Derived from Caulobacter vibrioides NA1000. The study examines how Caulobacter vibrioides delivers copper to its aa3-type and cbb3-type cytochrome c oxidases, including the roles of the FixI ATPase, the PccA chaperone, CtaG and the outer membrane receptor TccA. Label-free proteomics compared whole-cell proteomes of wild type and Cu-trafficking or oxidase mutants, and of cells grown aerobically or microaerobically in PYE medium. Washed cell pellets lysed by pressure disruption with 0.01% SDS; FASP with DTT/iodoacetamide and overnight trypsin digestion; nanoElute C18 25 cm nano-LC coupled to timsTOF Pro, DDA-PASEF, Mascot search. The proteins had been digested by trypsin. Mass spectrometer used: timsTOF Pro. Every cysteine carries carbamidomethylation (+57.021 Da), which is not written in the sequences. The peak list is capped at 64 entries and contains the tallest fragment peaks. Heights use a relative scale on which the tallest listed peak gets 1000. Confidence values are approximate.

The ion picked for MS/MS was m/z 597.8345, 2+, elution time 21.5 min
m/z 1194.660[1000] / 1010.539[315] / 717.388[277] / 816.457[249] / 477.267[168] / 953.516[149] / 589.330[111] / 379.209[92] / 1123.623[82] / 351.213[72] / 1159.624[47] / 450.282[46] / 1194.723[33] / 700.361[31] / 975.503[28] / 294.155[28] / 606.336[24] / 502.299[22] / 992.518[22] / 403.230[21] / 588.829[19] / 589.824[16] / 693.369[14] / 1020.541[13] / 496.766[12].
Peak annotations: {"y3 +VER": 403.230, "y4 +V": 502.299, "y5 +S": 589.330, "y6 +Q": 717.388, "y7 +V": 816.457, "y8 +H": 953.516, "y8^2+": 477.267, "y9 +G": 1010.539, "y10 +L": 1123.623, "b4": 379.209, "b6 +VQ": 606.336, "b7 +S": 693.369, "b10 +VVE": 1020.541, "y6-NH3": 700.361, "y9-H2O^2+": 496.766, "a4": 351.213, "prec-H2O^2+": 588.829, "prec": 1194.660, "int(GHV)": 294.155}
ID: ALGHVQSVVER
Confidence: 99%
Modifications: none
Calculated mass: 1193.6517 Da
Mass error: +2.3 ppm
Share of listed intensity explained: 93%
Backbone bonds with an ion: 9 of 10
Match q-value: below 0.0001
From protein: Beta sliding clamp (dnaN, B8GXP6)
Observed mass: 1193.654 Da
Residues the ladder does not order: V9-E10